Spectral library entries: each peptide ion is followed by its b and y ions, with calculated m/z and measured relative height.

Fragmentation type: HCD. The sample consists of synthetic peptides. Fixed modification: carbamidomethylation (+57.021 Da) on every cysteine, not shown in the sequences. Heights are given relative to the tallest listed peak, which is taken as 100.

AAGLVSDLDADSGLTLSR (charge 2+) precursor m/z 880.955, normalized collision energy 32
| 143.081 | 6 | [b2]
| 175.119 | 7 | [y1]
| 200.103 | 41 | [b3]
| 262.151 | 10 | [y2]
| 313.187 | 54 | [b4]
| 375.235 | 8 | [y3]
| 412.255 | 13 | [b5]
| 476.283 | 12 | [y4]
| 499.287 | 2 | [b6]
| 589.367 | 3 | [y5]
| 614.314 | 4 | [b7]
| 646.388 | 9 | [y6]
| 727.398 | 2 | [b8]
| 733.420 | 39 | [y7]
| 848.447 | 17 | [y8]
| 919.484 | 35 | [y9]
| 1034.511 | 42 | [y10]
| 1147.595 | 29 | [y11]
| 1262.622 | 25 | [y12]
| 1285.627 | 1 | [b14]
| 1349.654 | 100 | [y13]
| 1448.723 | 33 | [y14]
| 1618.828 | 2 | [y16]

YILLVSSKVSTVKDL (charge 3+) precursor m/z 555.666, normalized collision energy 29
| 132.102 | 7 | [y1]
| 247.129 | 8 | [y2]
| 277.155 | 68 | [b2]
| 375.224 | 22 | [y3]
| 390.239 | 20 | [b3]
| 474.292 | 3 | [y4]
| 488.787 | 5 | [y9 2+]
| 503.323 | 3 | [b4]
| 532.303 | 22 | [y10 2+]
| 575.340 | 3 | [y5]
| 581.838 | 51 | [y11 2+]
| 638.380 | 44 | [y12 2+]
| 662.372 | 14 | [y6]
| 694.922 | 100 | [y13 2+]
| 751.464 | 10 | [y14 2+]
| 761.440 | 8 | [y7]
| 889.535 | 3 | [y8]
| 976.567 | 5 | [y9]
| 1063.599 | 20 | [y10]
| 1162.668 | 12 | [y11]

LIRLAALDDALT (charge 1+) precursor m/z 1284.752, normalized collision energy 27
| 383.277 | 7 | [b3]
| 638.435 | 3 | [b6]
| 751.519 | 4 | [b7]
| 866.546 | 72 | [b8]
| 981.573 | 100 | [b9]
| 1052.610 | 4 | [b10]
| 1165.694 | 22 | [b11]